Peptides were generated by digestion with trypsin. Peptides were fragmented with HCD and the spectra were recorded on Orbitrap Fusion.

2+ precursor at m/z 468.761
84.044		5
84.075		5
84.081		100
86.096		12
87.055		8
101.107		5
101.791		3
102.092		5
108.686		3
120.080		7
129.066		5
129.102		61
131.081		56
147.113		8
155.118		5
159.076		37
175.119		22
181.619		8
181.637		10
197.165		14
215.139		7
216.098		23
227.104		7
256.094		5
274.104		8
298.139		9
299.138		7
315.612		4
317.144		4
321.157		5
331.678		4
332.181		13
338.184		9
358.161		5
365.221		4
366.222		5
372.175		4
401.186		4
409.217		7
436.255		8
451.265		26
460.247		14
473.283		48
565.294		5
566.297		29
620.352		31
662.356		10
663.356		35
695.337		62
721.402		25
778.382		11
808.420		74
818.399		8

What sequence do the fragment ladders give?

The precursor ion (m/z 468.761, charge 2+) has a neutral mass of 935.507 Da.

y-ion series, C-terminus onward, starting at 19.018 (water plus a proton):
y1 175.119: +156.101 = R
y2 338.184: +163.065 = Y
y3 451.265: +113.081 = L/I
y4 566.297: +115.032 = D
y5 695.337: +129.040 = E
y6 808.420: +113.083 = L/I
Remainder from the last y ion to MH+: 128.09 = K

The match is the peptide KLEDIYR. Its calculated mass is 935.508 Da. These steps cannot tell L from I.

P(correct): 0.99
Fragment assignments:
y1 175.12
y2 338.18
y3 451.27
y4 566.30
y5 695.34
y6 808.42
y2-NH3 321.16
a1 101.11
p-NH3^2+ 460.25
internal LED 358.16
imm. E-H2O 84.04
imm. K-NH3 84.08
imm. L/I 86.10
Further peaks fit a co-eluting peptide: TNTFGAVAR (2+), giving b2 216.10, b3 317.14, y5 473.28, y6 620.35, y7 721.40